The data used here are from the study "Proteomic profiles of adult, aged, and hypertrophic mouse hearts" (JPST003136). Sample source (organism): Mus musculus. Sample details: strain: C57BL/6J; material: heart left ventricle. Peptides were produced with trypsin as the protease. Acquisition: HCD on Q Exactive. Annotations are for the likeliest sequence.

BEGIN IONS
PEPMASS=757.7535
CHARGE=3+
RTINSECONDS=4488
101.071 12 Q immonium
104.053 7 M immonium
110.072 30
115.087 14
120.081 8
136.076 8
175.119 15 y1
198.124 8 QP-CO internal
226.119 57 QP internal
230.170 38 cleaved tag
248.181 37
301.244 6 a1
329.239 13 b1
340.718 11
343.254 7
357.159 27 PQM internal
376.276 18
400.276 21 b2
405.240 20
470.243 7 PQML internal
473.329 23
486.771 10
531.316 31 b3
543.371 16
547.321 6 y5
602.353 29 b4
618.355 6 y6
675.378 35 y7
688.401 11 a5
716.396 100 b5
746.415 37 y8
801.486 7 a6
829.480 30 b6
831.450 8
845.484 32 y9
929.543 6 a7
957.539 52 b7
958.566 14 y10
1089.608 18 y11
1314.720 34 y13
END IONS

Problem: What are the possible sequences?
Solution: (tmt)-VAMANIQPQMLVAGATSIAR
Posterior probability: 99%

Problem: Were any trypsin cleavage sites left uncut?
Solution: Missed sites: 0.